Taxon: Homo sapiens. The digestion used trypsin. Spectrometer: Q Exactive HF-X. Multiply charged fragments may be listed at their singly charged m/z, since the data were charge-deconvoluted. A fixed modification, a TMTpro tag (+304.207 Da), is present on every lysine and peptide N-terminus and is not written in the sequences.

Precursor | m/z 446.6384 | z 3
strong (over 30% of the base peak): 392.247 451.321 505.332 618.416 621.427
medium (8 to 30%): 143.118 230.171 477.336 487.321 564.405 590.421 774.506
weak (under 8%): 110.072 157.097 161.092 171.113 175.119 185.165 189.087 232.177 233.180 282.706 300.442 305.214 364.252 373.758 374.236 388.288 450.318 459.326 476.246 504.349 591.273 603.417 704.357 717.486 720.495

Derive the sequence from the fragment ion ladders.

Neutral precursor mass: 1336.893 Da, from m/z 446.6384 at charge 3+.

y fragments, read from the C-terminus, starting with one water and one proton (19.018):
y1 451.321: +432.303 = K(+304.21)
y2 564.405: +113.084 = L/I
y3 621.427: +57.022 = G
y4 720.495: +99.068 = V
Last y -> MH+ (whole peptide): 617.41 = an open gap

b ions in order from the N-terminus, measured from a proton (1.007):
b1 392.247: +391.240 = S with the terminal +304.21
b2 505.332: +113.085 = L/I
b3 618.416: +113.084 = L/I
b4 717.486: +99.070 = V
b5 774.506: +57.020 = G
Last b ion to MH+ minus water: 545.38 = a gap that may be K(+304.21) + L/I (this step gives no order)

Matched to SLIVGLK, 1336.894 Da calc. Note that the steps do not separate L from I.

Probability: 98%
Fragment ions:
int GL-CO: 143.12
int VG: 157.10
int GL: 171.11
y2++: 282.71
intact tag: 305.21
a1: 364.25
b1: 392.25
y1: 451.32
a2: 477.34
b2-H2O: 487.32
b2: 505.33
y2: 564.41
a3: 590.42
y3-H2O: 603.42
b3: 618.42
y3: 621.43
b4: 717.49
y4: 720.50
b5: 774.51